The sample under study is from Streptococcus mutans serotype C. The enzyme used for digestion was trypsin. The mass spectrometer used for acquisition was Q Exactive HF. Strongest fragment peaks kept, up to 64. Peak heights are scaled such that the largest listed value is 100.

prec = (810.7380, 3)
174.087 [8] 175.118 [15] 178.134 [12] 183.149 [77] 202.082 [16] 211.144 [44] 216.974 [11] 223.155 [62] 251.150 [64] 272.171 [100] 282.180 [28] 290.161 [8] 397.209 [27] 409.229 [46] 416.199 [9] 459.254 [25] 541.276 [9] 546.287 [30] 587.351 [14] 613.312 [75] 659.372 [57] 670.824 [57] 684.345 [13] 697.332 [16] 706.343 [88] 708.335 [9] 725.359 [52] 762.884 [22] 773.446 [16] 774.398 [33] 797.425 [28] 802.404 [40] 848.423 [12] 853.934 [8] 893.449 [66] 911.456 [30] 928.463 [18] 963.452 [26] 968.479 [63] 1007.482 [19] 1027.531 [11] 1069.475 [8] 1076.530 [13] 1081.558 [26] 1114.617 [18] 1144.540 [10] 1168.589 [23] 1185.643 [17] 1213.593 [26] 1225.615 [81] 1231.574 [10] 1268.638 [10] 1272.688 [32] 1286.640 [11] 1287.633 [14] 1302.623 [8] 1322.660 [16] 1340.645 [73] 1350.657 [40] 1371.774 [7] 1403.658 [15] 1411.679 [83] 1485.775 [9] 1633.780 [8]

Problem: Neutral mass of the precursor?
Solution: Neutral mass: 2429.192 Da; formula: (m/z − 1.00728) × 3.

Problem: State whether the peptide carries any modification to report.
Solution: Modifications to report: none.

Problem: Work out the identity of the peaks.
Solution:
* 223.155 = a2
* 251.150 = b2
* 290.161 = b3-18
* 684.345 = b7
* 708.335 = y6-17
* 725.359 = y6
* 797.425 = b8
* 893.449 = y8
* 928.463 = b9
* 1007.482 = y9
* 1027.531 = b10
* 1144.540 = y10
* 1213.593 = y11-18
* 1231.574 = y11
* 1268.638 = b13-18
* 1286.640 = b13
* 1287.633 = b13 isotope
* 1302.623 = y12
* 1403.658 = y13
* 1633.780 = y15

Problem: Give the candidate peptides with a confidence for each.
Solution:
1. HLGTFAGIMVTASHNPAPFNGYK | 99%

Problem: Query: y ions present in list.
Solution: y6, y8, y9, y10, y11, y12, y13 and y15.